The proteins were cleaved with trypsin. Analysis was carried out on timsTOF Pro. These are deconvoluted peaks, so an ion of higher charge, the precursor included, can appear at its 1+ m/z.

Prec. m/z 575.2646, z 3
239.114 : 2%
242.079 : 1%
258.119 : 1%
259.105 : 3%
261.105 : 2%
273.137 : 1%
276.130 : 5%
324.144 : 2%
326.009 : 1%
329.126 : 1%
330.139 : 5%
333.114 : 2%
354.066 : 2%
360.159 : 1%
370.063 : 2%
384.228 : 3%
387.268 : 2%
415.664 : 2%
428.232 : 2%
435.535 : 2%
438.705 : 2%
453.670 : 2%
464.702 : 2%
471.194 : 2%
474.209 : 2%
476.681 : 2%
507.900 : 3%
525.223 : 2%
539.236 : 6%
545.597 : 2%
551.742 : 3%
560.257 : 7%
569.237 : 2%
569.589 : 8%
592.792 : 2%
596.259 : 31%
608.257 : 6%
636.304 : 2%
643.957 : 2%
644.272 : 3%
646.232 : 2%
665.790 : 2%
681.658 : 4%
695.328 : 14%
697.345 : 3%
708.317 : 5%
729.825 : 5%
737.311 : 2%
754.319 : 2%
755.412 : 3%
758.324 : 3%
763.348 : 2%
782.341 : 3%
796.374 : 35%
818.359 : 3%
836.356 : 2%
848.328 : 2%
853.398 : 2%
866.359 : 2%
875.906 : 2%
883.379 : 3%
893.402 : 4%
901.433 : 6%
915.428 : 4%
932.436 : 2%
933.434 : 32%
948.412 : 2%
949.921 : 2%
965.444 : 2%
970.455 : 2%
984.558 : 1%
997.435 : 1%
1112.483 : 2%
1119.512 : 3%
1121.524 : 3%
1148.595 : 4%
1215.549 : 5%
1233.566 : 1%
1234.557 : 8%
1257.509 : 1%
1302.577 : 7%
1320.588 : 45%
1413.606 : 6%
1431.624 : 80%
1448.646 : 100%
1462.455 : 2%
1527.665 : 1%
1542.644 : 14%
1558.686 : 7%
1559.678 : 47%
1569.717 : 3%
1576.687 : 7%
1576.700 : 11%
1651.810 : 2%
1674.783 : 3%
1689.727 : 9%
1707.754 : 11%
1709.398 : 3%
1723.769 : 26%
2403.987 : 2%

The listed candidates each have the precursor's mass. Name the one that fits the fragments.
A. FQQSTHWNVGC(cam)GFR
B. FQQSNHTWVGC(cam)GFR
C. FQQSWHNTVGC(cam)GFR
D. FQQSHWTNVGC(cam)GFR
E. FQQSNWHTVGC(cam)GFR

The answer is E.

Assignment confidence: 0.99
Labelled peaks:
1448.646: y12
1431.624: y12-NH3
1559.678: y13-NH3
1320.588: y11
796.374: y7
933.434: y8
596.259: y5
1723.769: precursor
695.328: y6
1576.700: y13
569.589: precursor-NH3 3+
1558.686: y13-H2O
1302.577: y11-H2O
560.257: y9 2+
539.236: y4
1215.549: y10-H2O
276.130: b2
330.139: int. QSN
915.428: y8-H2O
259.105: b2-NH3
1119.512: y9
551.742: y9-NH3 2+
239.114: int. HT
525.223: int. SNWH
464.702: b7 2+
324.144: int. WH
258.119: b2-H2O
1233.566: y10